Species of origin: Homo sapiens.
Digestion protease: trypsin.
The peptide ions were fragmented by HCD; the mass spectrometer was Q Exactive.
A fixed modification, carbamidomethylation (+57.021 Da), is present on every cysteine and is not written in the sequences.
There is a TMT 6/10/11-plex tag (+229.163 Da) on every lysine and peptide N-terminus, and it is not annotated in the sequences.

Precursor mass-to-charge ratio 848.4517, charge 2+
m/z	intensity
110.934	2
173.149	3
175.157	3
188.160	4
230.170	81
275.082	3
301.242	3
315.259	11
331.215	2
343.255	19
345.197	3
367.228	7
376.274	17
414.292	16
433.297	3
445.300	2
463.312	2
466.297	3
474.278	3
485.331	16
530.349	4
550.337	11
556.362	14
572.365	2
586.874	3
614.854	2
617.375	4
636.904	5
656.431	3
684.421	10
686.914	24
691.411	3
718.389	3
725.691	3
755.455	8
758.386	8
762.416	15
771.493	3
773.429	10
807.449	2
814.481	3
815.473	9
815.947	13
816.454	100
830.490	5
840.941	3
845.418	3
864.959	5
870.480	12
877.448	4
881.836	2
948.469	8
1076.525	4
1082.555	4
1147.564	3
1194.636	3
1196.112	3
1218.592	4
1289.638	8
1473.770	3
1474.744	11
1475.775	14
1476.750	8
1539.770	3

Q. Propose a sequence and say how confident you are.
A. {"LAAAQADM[+15.9949]ESSK": "99%"}

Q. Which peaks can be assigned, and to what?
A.
mz,ion
816.454,p-CH4SO^2
230.170,whole tag
343.255,b1
376.274,y1
485.331,b3
414.292,b2
762.416,y5-CH4SO
556.362,b4
870.480,b7
550.337,y3
315.259,a1
684.421,b5
755.455,b6
877.448,y6-CH4SO
656.431,a5
463.312,y2
445.300,y2-H2O

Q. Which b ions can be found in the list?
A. b1, b2, b3, b4, b5, b6 and b7.

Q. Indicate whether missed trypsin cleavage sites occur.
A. No missed cleavages.

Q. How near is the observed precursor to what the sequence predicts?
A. Expected m/z 848.4530; deviation -1.6 ppm.